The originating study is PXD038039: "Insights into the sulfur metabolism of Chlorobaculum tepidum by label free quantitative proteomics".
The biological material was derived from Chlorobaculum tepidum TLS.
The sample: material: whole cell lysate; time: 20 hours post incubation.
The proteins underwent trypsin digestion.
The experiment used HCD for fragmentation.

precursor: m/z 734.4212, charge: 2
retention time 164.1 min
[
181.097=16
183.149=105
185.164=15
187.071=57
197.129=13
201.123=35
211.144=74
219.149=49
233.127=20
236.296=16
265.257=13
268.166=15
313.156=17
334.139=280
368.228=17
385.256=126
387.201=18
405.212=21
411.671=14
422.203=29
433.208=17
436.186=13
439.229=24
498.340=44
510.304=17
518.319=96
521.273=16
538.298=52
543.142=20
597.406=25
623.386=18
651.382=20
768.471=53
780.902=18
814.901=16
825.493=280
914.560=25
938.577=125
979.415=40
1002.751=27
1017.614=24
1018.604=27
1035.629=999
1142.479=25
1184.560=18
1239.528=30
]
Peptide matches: {"ADFVPLGGNVIPLR": "secure"}
Mods: none; Formula: C68H110N18O18; Calculated mass: 1466.8245 Da; Precursor error: +2.2 ppm; Matched intensity: 81%; Bonds covered: 9 of 13; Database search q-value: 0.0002; Protein match: Adenylylsulfate reductase, beta subunit (aspB, Q8KE28); Location: 68-81; Taxon: Chlorobaculum tepidum; Termini: one end was not made by the enzyme; Order not fixed by the main ion series: A1-D2, G8-N9, P12-R14
Labelled peaks:
1035.63	y10
825.49	y8
334.14	b3
385.26	y3
938.58	y9
183.15	int(PL-CO)
518.32	y10++
211.14	int(PL)
187.07	b2
768.47	y7
538.30	int(PLGGNV)
498.34	y4
1018.60	y10-NH3
597.41	y5
439.23	int(PLGGN)
405.21	a4
368.23	y3-NH3
433.21	b4
268.17	int(PLG)
197.13	int(VP)